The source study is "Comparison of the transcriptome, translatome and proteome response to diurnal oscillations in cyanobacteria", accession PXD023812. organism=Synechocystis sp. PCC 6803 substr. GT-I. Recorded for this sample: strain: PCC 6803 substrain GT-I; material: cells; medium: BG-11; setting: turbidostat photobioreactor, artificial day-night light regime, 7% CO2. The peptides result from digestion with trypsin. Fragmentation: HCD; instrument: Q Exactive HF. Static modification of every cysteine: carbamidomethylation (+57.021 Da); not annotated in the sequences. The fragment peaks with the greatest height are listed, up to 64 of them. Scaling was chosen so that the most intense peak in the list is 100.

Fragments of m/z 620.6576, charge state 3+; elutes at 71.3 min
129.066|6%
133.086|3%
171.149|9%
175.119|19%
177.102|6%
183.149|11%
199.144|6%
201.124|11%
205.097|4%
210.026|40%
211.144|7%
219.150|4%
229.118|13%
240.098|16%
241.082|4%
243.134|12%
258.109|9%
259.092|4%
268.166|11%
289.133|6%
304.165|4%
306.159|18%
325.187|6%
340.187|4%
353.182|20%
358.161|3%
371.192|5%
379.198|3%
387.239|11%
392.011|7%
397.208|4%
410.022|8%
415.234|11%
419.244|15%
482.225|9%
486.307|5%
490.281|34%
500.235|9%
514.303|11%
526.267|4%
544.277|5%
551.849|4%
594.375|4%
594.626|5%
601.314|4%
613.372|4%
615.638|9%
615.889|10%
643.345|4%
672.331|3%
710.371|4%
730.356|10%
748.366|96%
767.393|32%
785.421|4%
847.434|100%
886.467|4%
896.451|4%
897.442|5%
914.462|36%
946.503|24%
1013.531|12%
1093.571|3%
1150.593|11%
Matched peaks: y1 +R 175.119, y2 +M 306.159, y3 +L 419.244, y4 +A 490.281, y6 +EE 748.366, y7 +V 847.434, y8 +V 946.503, y9 +F 1093.571, y10 +G 1150.593, b2 +EQ 258.109, b3 +L 371.192, b4 +E 500.235, b6 +PL 710.371, b7 +G 767.393, b8 +F 914.462, b9 +V 1013.531, y2-NH3 289.133, y5-H2O 601.314, y6-H2O 730.356, b2-H2O 240.098, b2-NH3 241.082, b3-H2O 353.182, b4-H2O 482.225, b8-H2O 896.451, b8-NH3 897.442, a8 886.467, int VV-CO 171.149, int GF-CO 177.102, int PL-CO 183.149, int VV 199.144, int VE-CO 201.124, int GF 205.097, int PL 211.144, int VE 229.118, int LE 243.134, int EE 259.092, int PLG 268.166, int GFV 304.165, int LEP 340.187, int VEE 358.161, int EPLG 397.208, int PLGF 415.234, int PLGFV 514.303, int PLGFVV 613.372
Interpretation: EQLEPLGFVVEEALMR
Reliability: 0.99
Molecular formula: C83H134N20O26S
Error: +0.6 ppm
Intensity explained: 82%
Cleavages seen: 12 of 15
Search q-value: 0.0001
Protein match: Slr1768 protein (slr1768, P73049)
Protein positions: 185-200
Species: Synechocystis sp.
Neutral mass: 1858.951 Da
Order not fixed by the main ion series: E1-Q2, P5-L6